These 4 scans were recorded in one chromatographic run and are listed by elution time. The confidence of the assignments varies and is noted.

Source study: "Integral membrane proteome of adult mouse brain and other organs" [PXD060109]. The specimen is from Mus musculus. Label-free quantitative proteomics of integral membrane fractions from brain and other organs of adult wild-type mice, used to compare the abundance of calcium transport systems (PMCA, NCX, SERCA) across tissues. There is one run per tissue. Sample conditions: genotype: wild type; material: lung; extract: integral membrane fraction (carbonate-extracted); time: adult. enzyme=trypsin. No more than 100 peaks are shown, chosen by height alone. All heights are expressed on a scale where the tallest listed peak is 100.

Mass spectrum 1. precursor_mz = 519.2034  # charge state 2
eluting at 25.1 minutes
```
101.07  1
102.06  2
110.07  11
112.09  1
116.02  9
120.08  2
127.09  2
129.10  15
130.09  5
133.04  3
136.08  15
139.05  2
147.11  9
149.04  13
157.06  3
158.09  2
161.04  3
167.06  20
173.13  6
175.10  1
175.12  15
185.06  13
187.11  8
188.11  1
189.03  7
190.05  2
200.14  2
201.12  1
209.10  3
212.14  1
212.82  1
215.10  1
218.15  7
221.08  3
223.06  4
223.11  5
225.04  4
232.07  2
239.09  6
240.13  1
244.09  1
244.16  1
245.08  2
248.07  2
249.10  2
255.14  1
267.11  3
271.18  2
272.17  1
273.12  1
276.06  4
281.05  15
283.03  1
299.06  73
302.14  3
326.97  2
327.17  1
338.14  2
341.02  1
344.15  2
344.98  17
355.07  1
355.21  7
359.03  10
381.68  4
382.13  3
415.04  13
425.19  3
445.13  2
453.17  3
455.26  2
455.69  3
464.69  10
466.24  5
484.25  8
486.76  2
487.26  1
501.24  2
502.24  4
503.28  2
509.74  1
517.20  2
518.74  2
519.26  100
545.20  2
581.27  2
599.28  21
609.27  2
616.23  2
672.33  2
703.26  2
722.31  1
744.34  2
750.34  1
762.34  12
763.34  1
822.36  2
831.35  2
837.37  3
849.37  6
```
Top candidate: [Formyl]-C[Carbamidomethyl]SYDEHAK [90%]
Calculated mass: 1036.3920 Da
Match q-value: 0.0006
Residues whose order the peaks leave open: none
Ion assignments:
102.06  imm. E
110.07  imm. H
129.10  y1-18
130.09  y1-17
133.04  imm. C(cam)
136.08  imm. Y
147.11  y1
161.04  a1
189.03  b1
200.14  y2-18
201.12  y2-17
218.15  y2
248.07  a2
276.06  b2
338.14  int(EHA)
355.21  y3
381.68  y6(2+)
382.13  int(DEH)
425.19  y7(2+)
453.17  int(DEHA)
466.24  y4-18
484.25  y4
545.20  int(YDEH)
581.27  y5-18
599.28  y5
744.34  y6-18
762.34  y6
763.34  y6 M+1
831.35  y7-18
849.37  y7

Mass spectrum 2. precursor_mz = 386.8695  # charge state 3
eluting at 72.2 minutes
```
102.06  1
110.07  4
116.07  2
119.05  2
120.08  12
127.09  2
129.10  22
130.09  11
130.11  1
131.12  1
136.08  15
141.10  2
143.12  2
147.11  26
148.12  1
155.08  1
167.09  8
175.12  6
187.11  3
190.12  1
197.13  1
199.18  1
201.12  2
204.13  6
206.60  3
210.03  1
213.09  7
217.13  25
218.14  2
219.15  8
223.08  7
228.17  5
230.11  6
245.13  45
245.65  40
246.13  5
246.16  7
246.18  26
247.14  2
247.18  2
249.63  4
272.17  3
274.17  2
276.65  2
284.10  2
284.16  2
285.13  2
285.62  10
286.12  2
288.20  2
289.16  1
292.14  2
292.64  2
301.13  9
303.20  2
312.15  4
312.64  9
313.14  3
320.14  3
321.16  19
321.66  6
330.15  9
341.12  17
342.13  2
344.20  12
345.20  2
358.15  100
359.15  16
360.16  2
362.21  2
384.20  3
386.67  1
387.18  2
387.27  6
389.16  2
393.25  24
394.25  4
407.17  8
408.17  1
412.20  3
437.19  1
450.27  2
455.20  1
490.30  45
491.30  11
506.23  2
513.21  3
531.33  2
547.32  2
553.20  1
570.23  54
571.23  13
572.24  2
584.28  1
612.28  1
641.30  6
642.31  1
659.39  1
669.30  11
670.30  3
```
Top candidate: YH[Carbamidomethyl]PDVPFVK [50%]; alternatively [Carbamidomethyl]-YHPDVPFVK [20%]; alternatively none of these [30%]
Ion assignments for the leading candidate:
110.07  imm. H
120.08  imm. F
129.10  y1-18
130.09  y1-17
130.11  y1-18 M+1
136.08  imm. Y
147.11  y1
148.12  y1 M+1
197.13  y3(2+)
213.09  int(PD)
217.13  int(PF-28)
218.14  int(PF-28) M+1
219.15  int(FV-28)
228.17  y2-18
245.13  int(PF)
245.65  y4(2+)
246.13  int(PF) M+1
246.16  y4(2+) M+1
246.18  y2
247.14  int(FV)
247.18  y2 M+1
285.62  b4(2+)
286.12  b4(2+) M+1
292.14  int(H[Carbamidomethyl]P)
330.15  a2
344.20  int(VPF)
345.20  int(VPF) M+1
358.15  b2
359.15  b2 M+1
360.16  b2 M+2
393.25  y3
394.25  y3 M+1
407.17  int(H[Carbamidomethyl]PD)
408.17  int(H[Carbamidomethyl]PD) M+1
437.19  b3-18
455.20  b3
490.30  y4
491.30  y4 M+1
506.23  int(H[Carbamidomethyl]PDV)
570.23  b4
571.23  b4 M+1
572.24  b4 M+2
641.30  a5
642.31  a5 M+1
669.30  b5
670.30  b5 M+1

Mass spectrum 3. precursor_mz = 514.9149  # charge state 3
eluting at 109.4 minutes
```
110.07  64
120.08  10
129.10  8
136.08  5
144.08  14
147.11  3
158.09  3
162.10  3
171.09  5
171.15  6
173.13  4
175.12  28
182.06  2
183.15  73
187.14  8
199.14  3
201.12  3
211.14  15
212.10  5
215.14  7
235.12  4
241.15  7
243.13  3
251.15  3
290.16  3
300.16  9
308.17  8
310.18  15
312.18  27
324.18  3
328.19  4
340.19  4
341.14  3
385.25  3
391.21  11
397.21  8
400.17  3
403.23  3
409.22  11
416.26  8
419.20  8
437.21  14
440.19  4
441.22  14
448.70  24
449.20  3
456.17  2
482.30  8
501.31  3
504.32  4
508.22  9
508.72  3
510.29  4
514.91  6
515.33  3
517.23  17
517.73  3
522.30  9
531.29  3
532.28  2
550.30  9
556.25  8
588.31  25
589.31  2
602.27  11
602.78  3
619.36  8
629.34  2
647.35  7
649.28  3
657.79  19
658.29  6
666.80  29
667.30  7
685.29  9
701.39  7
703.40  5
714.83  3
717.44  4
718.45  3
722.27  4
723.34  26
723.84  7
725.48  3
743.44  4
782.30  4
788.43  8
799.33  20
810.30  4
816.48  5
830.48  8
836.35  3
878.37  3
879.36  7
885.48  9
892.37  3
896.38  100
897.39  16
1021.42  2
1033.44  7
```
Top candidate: PIEGLHPNEDEHR [99%]
Calculated mass: 1541.7223 Da
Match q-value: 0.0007
Termini: one end was not made by the enzyme
Residues whose order the peaks leave open: none
Ion assignments:
110.07  imm. H
158.09  y1-17
175.12  y1
183.15  a2
211.14  b2
212.10  int(PN)
215.14  int(IE-28)
235.12  int(HP)
243.13  int(IE)
251.15  int(LH)
300.16  int(IEG)
308.17  int(GLH)
312.18  y2
324.18  b6(2+)
340.19  b3
341.14  int(PNE)
397.21  b4
400.17  y6(2+)
437.21  int(EGLH)
440.19  y7-17(2+)
441.22  y3
448.70  y7(2+)
449.20  y7(2+) M+1
456.17  int(PNED)
482.30  a5
508.22  y8-18(2+)
508.72  y8-18(2+) M+1
510.29  b5
514.91  p(3+)
517.23  y8(2+)
517.73  y8(2+) M+1
556.25  y4
602.27  y10(2+)
602.78  y10(2+) M+1
619.36  a6
629.34  b6-18
647.35  b6
657.79  y11-18(2+)
658.29  y11-18(2+) M+1
666.80  y11(2+)
667.30  y11(2+) M+1
685.29  y5
714.83  y12-17(2+)
722.27  int(PNEDEH)
723.34  y12(2+)
723.84  y12(2+) M+1
782.30  y6-17
799.33  y6
878.37  y7-18
879.36  y7-17
896.38  y7
897.39  y7 M+1
1033.44  y8

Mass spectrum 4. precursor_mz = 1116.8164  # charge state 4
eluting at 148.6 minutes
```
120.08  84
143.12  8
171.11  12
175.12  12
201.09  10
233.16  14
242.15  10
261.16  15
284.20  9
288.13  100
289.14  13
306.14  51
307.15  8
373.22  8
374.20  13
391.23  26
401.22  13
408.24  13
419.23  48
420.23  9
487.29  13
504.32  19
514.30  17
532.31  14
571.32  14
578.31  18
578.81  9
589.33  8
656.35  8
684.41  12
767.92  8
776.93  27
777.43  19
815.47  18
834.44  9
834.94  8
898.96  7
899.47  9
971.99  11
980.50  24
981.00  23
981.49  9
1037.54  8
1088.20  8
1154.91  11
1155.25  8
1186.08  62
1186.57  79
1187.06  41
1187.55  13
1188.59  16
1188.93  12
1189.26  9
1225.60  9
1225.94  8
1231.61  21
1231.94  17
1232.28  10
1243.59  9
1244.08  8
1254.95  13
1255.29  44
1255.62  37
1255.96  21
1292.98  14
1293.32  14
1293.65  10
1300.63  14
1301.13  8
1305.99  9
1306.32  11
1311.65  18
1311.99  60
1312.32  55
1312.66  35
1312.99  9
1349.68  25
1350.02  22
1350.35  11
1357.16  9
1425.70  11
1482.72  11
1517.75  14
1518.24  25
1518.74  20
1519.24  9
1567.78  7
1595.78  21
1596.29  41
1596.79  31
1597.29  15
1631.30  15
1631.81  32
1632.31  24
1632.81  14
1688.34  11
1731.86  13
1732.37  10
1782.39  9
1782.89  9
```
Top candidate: GTFLLGLAETSLAGVANHLLDC[Trioxidation]FIYEDQIRPQDREELLR [90%]
Calculated mass: 4463.2431 Da
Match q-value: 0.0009
Residues whose order the peaks leave open: G1-F3, A8-L12, G14-V15, A16-L20, C22-I24, Q28-I29, P31-D33, R34-L38
Ion assignments:
120.08  imm. F
143.12  int(LG-28)
171.11  int(LG)
175.12  y1
201.09  int(AE)
233.16  int(FL-28)
242.15  int(QI)
261.16  int(FL)
284.20  int(LLG)
288.13  b3-18
289.14  b3-18 M+1
306.14  b3
307.15  b3 M+1
391.23  a4
401.22  b4-18
408.24  y6(2+)
419.23  b4
420.23  b4 M+1
504.32  a5
514.30  b5-18
532.31  b5
571.32  b6-18
578.31  y9(2+)
578.81  y9(2+) M+1
589.33  b6
656.35  y10(2+)
684.41  b7-18
767.92  y12-18(2+)
776.93  y12(2+)
777.43  y12(2+) M+1
815.47  y6
834.44  y13(2+)
834.94  y13(2+) M+1
898.96  y14(2+)
899.47  y14(2+) M+1
971.99  y15-17(2+)
980.50  y15(2+)
981.00  y15(2+) M+1
981.49  y15(2+) M+2
1186.08  y18(2+)
1186.57  y18(2+) M+1
1187.06  y18(2+) M+2
1243.59  y19(2+)
1244.08  y19(2+) M+1
1254.95  y32(3+)
1255.29  y32(3+) M+1
1255.62  y32(3+) M+2
1255.96  y32(3+) M+3
1311.65  y34(3+)
1311.99  y34(3+) M+1
1312.32  y34(3+) M+2
1312.66  y34(3+) M+3
1517.75  y24(2+)
1518.24  y24(2+) M+1
1518.74  y24(2+) M+2
1519.24  y24(2+) M+3
1595.78  y26(2+)
1596.29  y26(2+) M+1
1596.79  y26(2+) M+2
1597.29  y26(2+) M+3
1631.30  y27(2+)
1631.81  y27(2+) M+1
1632.31  y27(2+) M+2
1632.81  y27(2+) M+3